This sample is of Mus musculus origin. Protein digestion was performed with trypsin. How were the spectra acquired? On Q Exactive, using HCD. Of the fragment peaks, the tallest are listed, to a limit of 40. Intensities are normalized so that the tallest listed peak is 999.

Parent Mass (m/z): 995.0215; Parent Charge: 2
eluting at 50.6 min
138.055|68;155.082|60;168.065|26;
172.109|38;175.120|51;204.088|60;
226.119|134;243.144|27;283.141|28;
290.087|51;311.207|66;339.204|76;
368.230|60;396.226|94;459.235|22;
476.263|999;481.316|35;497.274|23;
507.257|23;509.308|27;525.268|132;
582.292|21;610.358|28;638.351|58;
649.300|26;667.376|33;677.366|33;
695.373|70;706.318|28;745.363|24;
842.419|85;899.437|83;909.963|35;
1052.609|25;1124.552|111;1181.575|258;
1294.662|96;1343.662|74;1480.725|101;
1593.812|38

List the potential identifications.
* GLPGALGEIGPQGPPGDPGFR 98%

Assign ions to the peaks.
y4 at 476.263; y12 at 1181.575; int(PQ) at 226.119; int(PGALGE) at 525.268; y11 at 1124.552; y15 at 1480.725; y13 at 1294.662; b5 at 396.226; y8 at 842.419; y9 at 899.437; int(LPGA) at 339.204; b8 at 695.373; a5 at 368.230; int(PG) at 155.082; y1 at 175.120; y16 at 1593.812; a6 at 481.316; y19 2+ at 909.963; b8-H2O at 677.366; a8 at 667.376; int(GPQ) at 283.141; b6 at 509.308; y7 at 745.363; y4-NH3 at 459.235